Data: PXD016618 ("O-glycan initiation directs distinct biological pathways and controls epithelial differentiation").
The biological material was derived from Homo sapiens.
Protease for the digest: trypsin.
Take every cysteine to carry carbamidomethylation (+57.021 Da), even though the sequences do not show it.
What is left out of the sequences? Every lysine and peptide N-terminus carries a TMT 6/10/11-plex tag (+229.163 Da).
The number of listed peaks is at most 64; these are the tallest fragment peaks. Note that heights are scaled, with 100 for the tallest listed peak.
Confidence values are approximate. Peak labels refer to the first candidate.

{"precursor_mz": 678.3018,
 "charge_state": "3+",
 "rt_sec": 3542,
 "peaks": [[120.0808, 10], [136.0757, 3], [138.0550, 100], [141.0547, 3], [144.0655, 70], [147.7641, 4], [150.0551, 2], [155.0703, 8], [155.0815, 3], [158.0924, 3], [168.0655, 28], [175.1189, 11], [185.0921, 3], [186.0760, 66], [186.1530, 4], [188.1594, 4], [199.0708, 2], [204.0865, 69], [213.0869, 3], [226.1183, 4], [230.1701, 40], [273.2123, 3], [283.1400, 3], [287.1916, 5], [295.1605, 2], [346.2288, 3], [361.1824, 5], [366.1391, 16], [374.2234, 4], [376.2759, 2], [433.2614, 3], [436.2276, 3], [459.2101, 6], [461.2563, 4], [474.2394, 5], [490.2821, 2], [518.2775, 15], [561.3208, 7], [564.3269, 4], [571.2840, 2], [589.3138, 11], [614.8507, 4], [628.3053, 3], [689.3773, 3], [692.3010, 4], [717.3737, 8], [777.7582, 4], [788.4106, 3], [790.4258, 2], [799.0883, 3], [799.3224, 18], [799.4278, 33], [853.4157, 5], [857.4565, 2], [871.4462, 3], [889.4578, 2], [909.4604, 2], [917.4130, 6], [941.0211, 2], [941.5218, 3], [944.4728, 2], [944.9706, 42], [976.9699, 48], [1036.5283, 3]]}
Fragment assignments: {"175.12": "y1", "692.30": "y6", "917.41": "y8", "459.21": "y8^2+", "287.19": "b1", "374.22": "b2", "461.26": "b3", "518.28": "b4", "589.31": "b5", "717.37": "b6", "788.41": "b7", "158.09": "y1-17", "571.28": "y5-64", "628.31": "y6-64", "853.42": "y8-64", "871.45": "b8-98", "346.23": "a2", "433.26": "a3", "490.28": "a4", "561.32": "a5", "689.38": "a6", "120.08": "imm(F)", "230.17": "whole tag"}
Putative peptide: GSSGAQAT[Phospho]FPQGPSM[Oxidation]ER
Assignment confidence: moderate, 75%
Measured neutral mass: 2031.884 Da